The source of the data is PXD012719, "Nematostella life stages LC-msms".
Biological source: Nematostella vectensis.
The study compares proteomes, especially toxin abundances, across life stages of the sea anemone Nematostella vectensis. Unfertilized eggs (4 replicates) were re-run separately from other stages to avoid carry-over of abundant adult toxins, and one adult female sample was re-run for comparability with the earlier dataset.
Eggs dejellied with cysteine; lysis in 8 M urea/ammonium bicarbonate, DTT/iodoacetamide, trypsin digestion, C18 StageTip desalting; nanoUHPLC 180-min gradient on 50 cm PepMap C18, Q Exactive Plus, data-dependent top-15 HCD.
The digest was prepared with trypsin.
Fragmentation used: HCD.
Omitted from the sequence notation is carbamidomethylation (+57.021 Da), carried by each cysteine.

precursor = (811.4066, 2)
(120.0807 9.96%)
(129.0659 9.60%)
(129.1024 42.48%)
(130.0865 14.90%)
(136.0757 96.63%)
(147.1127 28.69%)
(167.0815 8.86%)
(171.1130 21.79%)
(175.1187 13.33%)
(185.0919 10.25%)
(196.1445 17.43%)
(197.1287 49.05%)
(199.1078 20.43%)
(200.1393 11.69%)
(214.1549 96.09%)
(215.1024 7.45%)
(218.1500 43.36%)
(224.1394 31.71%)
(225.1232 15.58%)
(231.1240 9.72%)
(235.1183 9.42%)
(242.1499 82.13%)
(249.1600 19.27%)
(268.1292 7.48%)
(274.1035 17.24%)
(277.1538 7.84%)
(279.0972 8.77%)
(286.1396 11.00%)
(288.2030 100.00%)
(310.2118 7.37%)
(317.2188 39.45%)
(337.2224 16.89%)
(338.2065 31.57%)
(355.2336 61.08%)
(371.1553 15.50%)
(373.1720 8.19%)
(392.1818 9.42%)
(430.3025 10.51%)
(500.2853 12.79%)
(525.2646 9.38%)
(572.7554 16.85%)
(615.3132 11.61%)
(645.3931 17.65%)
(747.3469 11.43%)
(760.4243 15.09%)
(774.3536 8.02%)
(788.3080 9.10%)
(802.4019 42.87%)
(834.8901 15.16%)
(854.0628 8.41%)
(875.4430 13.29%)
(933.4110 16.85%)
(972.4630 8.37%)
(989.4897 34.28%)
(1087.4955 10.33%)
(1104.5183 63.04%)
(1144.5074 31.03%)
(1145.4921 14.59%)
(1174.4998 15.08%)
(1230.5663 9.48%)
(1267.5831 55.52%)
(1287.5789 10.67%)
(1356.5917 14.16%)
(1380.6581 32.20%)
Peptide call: QLLYDNDDTNIVAK
Probability correct: 0.99
Modified residues: none
Precursor error: -0.5 ppm
Bond coverage: 11 of 13
Protein: Neurexin-4 (NEMVEDRAFT_v1g240263, A7RRW5)
Species: Nematostella vectensis
Measured neutral mass: 1620.799 Da
Order not fixed by the main ion series: Q1-L2, T9-N10
Identified fragments: 136.08 (imm(Y)), 214.15 (a2), 242.15 (b2), 1104.52 (y10), 355.23 (b3), 1267.58 (y11), 218.15 (y2), 802.40 (prec-H2O²⁺), 129.10 (y1-H2O), 317.22 (y3), 989.49 (y9), 1380.66 (y12), 224.14 (b2-H2O), 338.21 (b3-NH3), 147.11 (y1), 171.11 (internal VA), 249.16 (internal LY-CO), 645.39 (y6), 337.22 (b3-H2O), 225.12 (b2-NH3), 760.42 (y7), 1174.50 (b10-H2O), 130.09 (y1-NH3), 875.44 (y8), 500.29 (b4-H2O), 200.14 (y2-H2O), 615.31 (b5-H2O), 1287.58 (b11-H2O), 430.30 (y4), 1087.50 (y10-NH3), 392.18 (internal LYD), 279.10 (internal YD), 972.46 (y9-NH3), 277.15 (internal LY)